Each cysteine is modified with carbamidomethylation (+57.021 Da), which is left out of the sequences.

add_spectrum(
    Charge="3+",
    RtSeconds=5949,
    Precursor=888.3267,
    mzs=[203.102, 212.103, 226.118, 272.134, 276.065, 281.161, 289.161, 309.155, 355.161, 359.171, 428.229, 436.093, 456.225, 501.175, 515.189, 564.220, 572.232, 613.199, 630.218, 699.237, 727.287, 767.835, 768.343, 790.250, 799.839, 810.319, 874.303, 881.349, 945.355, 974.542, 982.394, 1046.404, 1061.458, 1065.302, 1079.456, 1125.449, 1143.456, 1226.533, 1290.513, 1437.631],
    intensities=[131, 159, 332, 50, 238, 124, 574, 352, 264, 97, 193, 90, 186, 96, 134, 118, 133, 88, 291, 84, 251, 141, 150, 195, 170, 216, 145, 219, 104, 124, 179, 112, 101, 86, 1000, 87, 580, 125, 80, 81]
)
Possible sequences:
  DCPQECDCPPNFPTAM[Oxidation]YCDNR (confidence 0.99)
Modifications: oxidation on M16
Formula: C106H155N31O40S5
Monoisotopic mass: 2661.9651 Da
Precursor error: -2.6 ppm
Intensity explained: 82%
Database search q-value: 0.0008
Taxon: Homo sapiens
Measured neutral mass: 2661.958 Da
Order not shown by the fragments: D1-C2, P3-Q4, D7-C8, P9-N11, A15-M16, C18-D19, N20-R21
Explained peaks:
1079.456: y9-CH4SO
1143.456: y9
289.161: y2
309.155: int. PPN
226.118: int. PQ
630.218: b5
355.161: int. PQE
727.287: y5
276.065: b2
810.319: y6-CH4SO
790.250: b6
456.225: int. PPNF
799.839: y13^2
212.103: int. PN
768.343: y13-CH4SO^2 M+1
767.835: y13-CH4SO^2
515.189: y8-NH3^2
572.232: y9^2
1226.533: y10-CH4SO
564.220: y4
1046.404: y8
945.355: y7
359.171: int. PNF
501.175: b4
436.093: int. CDC
613.199: b5-NH3
1125.449: y9-H2O
1065.302: b8
1290.513: y10
272.134: y2-NH3

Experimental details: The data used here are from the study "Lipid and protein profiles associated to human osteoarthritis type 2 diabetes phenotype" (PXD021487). The sample was sourced from Homo sapiens. Sample details: material: cartilage tissue; clinical group: osteoarthritis; extract: tryptic peptide digest. The proteins had been digested by trypsin. Acquisition details: instrument Q Exactive, fragmentation HCD.